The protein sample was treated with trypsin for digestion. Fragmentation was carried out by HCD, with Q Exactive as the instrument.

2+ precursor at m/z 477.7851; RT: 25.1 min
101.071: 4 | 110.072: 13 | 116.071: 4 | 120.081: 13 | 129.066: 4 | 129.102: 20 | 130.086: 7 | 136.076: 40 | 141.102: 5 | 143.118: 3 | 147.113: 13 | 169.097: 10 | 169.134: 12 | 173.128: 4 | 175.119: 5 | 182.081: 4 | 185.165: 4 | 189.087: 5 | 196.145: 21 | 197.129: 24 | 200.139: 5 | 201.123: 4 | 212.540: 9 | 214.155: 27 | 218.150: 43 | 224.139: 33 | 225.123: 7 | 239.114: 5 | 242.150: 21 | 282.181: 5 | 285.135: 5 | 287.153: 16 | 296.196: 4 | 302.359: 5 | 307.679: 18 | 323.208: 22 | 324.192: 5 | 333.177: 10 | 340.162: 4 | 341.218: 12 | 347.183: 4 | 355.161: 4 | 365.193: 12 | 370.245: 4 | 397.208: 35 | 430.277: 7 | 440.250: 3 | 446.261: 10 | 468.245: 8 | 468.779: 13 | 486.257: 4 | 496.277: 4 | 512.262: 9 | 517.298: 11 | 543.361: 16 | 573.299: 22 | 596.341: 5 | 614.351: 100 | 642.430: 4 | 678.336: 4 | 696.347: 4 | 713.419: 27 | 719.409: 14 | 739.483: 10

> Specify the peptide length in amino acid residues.
Residue count: 9.

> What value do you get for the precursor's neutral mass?
Take the m/z, subtract 1.00728, multiply what remains by 2, and you get 953.556 Da.

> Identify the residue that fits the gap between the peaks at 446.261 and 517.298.
The residue mass of alanine (A) is 71.037, which matches the gap of 71.037.

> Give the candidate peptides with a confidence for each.
1) QLVPALDAK (99%)

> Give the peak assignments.
m/z 614.351: y6
m/z 218.150: y2
m/z 397.208: int(PALD)
m/z 224.139: b2-H2O
m/z 713.419: y7
m/z 214.155: a2
m/z 197.129: int(VP)
m/z 323.208: b3-H2O
m/z 242.150: b2
m/z 129.102: y1-H2O
m/z 307.679: y6^2+
m/z 719.409: b7-H2O
m/z 147.113: y1
m/z 468.779: precursor-H2O^2+
m/z 169.134: int(VP-CO)
m/z 341.218: b3
m/z 517.298: y5
m/z 333.177: y3
m/z 169.097: int(PA)
m/z 446.261: y4
m/z 468.245: int(PALDA)
m/z 225.123: b2-NH3
m/z 130.086: y1-NH3
m/z 282.181: int(PAL)
m/z 200.139: y2-H2O
m/z 141.102: int(PA-CO)
m/z 596.341: y6-H2O
m/z 324.192: b3-NH3
m/z 101.071: a1
m/z 201.123: y2-NH3